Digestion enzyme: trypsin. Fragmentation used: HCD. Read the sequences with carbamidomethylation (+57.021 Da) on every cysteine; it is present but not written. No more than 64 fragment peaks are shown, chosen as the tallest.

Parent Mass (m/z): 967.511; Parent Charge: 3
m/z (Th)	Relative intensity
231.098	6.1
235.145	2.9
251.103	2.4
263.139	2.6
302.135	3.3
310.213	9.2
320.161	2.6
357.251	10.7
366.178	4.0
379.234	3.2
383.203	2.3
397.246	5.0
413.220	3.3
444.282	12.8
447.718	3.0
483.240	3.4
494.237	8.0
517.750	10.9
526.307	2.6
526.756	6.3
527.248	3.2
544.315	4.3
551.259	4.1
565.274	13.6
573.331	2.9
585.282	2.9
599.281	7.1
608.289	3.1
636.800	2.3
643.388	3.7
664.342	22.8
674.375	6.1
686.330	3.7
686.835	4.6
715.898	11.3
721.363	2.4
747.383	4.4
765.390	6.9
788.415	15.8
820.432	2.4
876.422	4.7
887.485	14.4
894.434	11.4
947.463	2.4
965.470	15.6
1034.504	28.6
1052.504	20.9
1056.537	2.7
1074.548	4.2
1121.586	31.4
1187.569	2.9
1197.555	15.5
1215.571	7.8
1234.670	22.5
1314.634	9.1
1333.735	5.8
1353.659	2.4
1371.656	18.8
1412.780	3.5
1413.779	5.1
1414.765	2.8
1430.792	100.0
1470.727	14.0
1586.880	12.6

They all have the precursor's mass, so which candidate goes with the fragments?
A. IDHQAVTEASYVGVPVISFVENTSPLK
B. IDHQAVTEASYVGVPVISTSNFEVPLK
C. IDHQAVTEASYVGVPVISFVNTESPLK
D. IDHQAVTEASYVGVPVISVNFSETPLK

It is C, IDHQAVTEASYVGVPVISFVNTESPLK. b and y ion matches: 28 for A, 25 for B, 30 for C and 26 for D.

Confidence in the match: 99%
Marked peaks: 231.098 -> int(TE), 235.145 -> int(YV-CO), 251.103 -> int(SY), 263.139 -> int(YV), 302.135 -> int(TEA), 310.213 -> int(PVI), 320.161 -> int(YVG), 357.251 -> y3, 366.178 -> b3, 383.203 -> b7++, 397.246 -> int(PVIS), 444.282 -> y4, 447.718 -> b8++, 483.240 -> b9++, 494.237 -> b4, 517.750 -> b10-H2O++, 526.756 -> b10++, 544.315 -> int(PVISF), 565.274 -> b5, 573.331 -> y5, 599.281 -> b11-H2O++, 608.289 -> b11++, 664.342 -> b6, 674.375 -> y6, 686.330 -> b13++, 686.835 -> b13++ iso1, 715.898 -> y13++, 747.383 -> b7-H2O, 765.390 -> b7, 788.415 -> y7, 876.422 -> b8-H2O, 887.485 -> y8, 894.434 -> b8, 947.463 -> b9-H2O, 965.470 -> b9, 1052.504 -> b10, 1121.586 -> y10, 1187.569 -> a11, 1197.555 -> b11-H2O, 1215.571 -> b11, 1234.670 -> y11, 1314.634 -> b12, 1333.735 -> y12, 1371.656 -> b13, 1412.780 -> y13-H2O, 1413.779 -> y13-H2O iso1, 1430.792 -> y13, 1470.727 -> b14, 1586.880 -> y15